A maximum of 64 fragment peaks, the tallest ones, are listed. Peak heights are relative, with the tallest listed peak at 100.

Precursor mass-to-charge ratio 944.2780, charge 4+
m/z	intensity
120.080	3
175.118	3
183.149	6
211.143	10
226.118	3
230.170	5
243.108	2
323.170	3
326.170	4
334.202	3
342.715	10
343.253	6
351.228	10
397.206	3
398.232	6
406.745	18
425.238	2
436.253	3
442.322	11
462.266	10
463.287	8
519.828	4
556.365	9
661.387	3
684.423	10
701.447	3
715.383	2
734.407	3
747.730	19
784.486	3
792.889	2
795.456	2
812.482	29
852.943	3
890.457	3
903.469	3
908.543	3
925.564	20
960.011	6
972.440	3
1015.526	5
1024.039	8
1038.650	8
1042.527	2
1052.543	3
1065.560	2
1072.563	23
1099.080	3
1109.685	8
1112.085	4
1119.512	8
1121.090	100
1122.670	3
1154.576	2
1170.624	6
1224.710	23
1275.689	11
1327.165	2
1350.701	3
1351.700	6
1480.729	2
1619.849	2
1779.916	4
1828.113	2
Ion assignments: [(175.118, "y1+ +R"), (462.266, "y4+ +SIS"), (972.440, "y8+"), (1119.512, "y9+ +F"), (852.943, "y12++ +IK[TMT6plex]D"), (903.469, "y13++ +T"), (960.011, "y14++ +L"), (1024.039, "y15++ +Q"), (1072.563, "y16++ +P"), (715.383, "y16+++"), (1121.090, "y17++ +P"), (747.730, "y17+++"), (1170.624, "y18++ +V"), (1275.689, "y20++ +PL"), (343.253, "b1+ +[TMT6plex]-L"), (442.322, "b2+ +V"), (556.365, "b3+ +N"), (684.423, "b4+ +Q"), (812.482, "b5+ +Q"), (925.564, "b6+ +L"), (1038.650, "b7+ +L"), (1109.685, "b8+ +A"), (1224.710, "b9+ +D"), (1015.526, "y15-NH3++"), (1112.085, "y17-H2O++"), (795.456, "b5-NH3+"), (908.543, "b6-NH3+"), (784.486, "a5+"), (183.149, "internal-PL-CO"), (211.143, "internal-PL"), (226.118, "internal-PQ"), (243.108, "internal-NQ"), (323.170, "internal-PPQ"), (326.170, "internal-DPL"), (397.206, "internal-LADP"), (425.238, "internal-DPLV"), (436.253, "internal-PPQL"), (120.080, "imm. F"), (230.170, "whole tag")]
First choice: [TMT6plex]-LVNQQLLADPLVPPQLTIK[TMT6plex]DFYMTDSISR (0.99)
Mods: a TMT 6/10/11-plex tag on the N-terminus and a TMT 6/10/11-plex tag on K19; Molecular formula: C166[13C]8H283N39[15N]2O49S; Monoisotopic mass: 3773.0843 Da; Intensity explained: 78%; Backbone bonds with an ion: 20 of 28; Source protein: NADH-ubiquinone oxidoreductase 75 kDa subunit, mitochondrial (NDUFS1, A0ABI7ZB33); Species: Felis catus

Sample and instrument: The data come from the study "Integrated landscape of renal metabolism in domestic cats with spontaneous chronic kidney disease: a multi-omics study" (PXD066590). The sample material stems from Felis catus. The sample: material: kidney medulla. The sample was digested using trypsin. The data come from Orbitrap Fusion Lumos.